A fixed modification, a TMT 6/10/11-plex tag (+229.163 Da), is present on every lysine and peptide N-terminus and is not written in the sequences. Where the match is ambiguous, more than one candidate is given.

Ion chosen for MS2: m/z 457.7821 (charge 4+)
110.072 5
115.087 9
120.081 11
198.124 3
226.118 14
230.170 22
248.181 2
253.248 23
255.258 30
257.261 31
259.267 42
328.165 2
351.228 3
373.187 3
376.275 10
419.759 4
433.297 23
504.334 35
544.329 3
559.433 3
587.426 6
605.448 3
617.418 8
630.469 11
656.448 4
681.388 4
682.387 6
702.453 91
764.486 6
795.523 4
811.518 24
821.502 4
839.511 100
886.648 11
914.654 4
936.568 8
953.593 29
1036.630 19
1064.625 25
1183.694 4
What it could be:
#1 KN[+0.9840]HPQFLAGK (99%)
Molecular formula: C76[13C]12H141N18[15N]3O20
Monoisotopic mass: 1827.0975 Da
Intensity explained: 64%
Backbone bonds with an ion: 9 of 9
From protein: Cupin type-1 domain-containing protein (KIW84_024656, A0A9D5BCZ9)
Species: Pisum sativum
Residues whose order the peaks leave open: none
Assignments:
110.072 5 imm H
115.087 9 none
120.081 11 imm F
198.124 3 int PQ-CO
226.118 14 int PQ
230.170 22 tag ion
248.181 2 none
253.248 23 none
255.258 30 none
257.261 31 none
259.267 42 none
328.165 2 none
351.228 3 none
373.187 3 int PQF
376.275 10 y1
419.759 4 none
433.297 23 y2
504.334 35 y3
544.329 3 none
559.433 3 a1
587.426 6 b1
605.448 3 none
617.418 8 y4
630.469 11 none
656.448 4 none
681.388 4 none
682.387 6 none
702.453 91 b2
764.486 6 y5
795.523 4 none
811.518 24 a3
821.502 4 b3-H2O
839.511 100 b3
886.648 11 none
914.654 4 none
936.568 8 b4
953.593 29 none
1036.630 19 a5
1064.625 25 b5
1183.694 4 none

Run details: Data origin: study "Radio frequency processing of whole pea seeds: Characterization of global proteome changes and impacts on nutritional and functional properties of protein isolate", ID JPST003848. Species: Lathyrus oleraceus subsp. oleraceus. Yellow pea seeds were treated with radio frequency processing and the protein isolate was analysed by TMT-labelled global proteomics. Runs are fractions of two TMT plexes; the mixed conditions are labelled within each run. Conditions of this sample: material: seed protein isolate. The protease used was trypsin. Measurements were performed with Q Exactive as the instrument.